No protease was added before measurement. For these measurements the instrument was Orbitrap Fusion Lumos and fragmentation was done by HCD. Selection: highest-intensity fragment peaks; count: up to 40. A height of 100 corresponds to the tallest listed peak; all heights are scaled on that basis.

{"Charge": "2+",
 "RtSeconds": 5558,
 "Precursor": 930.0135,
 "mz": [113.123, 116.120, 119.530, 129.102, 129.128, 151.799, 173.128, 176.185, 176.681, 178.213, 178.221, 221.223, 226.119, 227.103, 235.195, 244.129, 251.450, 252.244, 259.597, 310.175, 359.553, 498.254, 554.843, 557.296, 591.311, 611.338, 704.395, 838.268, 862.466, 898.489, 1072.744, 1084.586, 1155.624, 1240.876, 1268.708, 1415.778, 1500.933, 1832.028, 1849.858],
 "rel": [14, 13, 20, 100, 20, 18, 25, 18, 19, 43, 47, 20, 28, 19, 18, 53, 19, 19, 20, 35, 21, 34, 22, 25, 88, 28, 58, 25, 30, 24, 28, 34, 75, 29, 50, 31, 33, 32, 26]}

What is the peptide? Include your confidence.
SLDKFLASVSTVLTSKY (prob. 0.99)

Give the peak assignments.
310.175 is y2, 498.254 is y4, 611.338 is y5, 898.489 is y8, 1084.586 is y10, 1155.624 is y11, 1268.708 is y12, 1415.778 is y13, 591.311 is b5, 704.395 is b6, 862.466 is b8, 173.128 is a2, 244.129 is DK internal